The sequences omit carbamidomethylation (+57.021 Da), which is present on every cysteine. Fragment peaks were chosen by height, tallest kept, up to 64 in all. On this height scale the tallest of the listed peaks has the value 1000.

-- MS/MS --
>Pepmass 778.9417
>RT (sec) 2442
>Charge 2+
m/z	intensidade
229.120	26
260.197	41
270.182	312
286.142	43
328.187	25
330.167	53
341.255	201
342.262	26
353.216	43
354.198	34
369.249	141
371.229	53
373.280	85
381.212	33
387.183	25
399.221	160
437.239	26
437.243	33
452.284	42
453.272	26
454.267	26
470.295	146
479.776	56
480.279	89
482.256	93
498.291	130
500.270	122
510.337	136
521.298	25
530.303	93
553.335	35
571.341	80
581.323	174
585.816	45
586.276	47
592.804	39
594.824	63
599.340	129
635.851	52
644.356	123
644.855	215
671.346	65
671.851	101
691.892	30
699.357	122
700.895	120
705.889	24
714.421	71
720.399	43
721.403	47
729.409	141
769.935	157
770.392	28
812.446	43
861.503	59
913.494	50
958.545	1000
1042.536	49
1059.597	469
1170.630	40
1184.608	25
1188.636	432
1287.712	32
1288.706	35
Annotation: [(958.545, "y8+"), (1059.597, "y9+"), (1188.636, "y10+"), (270.182, "b3+"), (341.255, "a4+"), (581.323, "b6-H2O+"), (399.221, "int(GLVE)"), (769.935, "precursor-H2O++"), (470.295, "a5+"), (369.249, "b4+"), (729.409, "y13++"), (510.337, "y4+"), (498.291, "b5+"), (599.340, "b6+"), (644.356, "y11++"), (699.357, "int(PFGFHI)"), (700.895, "y12++"), (530.303, "y9++"), (480.279, "b5-H2O+"), (373.280, "y3+"), (571.341, "a6+"), (714.421, "y6+"), (594.824, "y10++"), (861.503, "y7+"), (479.776, "y8++"), (330.167, "int(VET)"), (635.851, "y11-NH3++"), (586.276, "int(PFGFH)"), (585.816, "y10-H2O++"), (720.399, "y13-H2O++"), (260.197, "y2+"), (1170.630, "y10-H2O+"), (592.804, "b11++"), (1288.706, "y11+ iso1"), (1287.712, "y11+"), (691.892, "y12-H2O++"), (229.120, "int(VE)"), (521.298, "y9-H2O++"), (1184.608, "b11+"), (705.889, "b13++")]
ID: VGLVETPFGFHIIK [99%]
Mass error: -4.8 ppm
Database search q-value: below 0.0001
Measured neutral mass: 1555.869 Da
Stretches of unproven order: G9-F10

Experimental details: This sample is of Flavobacterium sp. F52 origin. Conditions of this sample: material: whole cells; medium: minimal A medium with glucose. enzyme=trypsin. What were the spectra measured on? Orbitrap Fusion.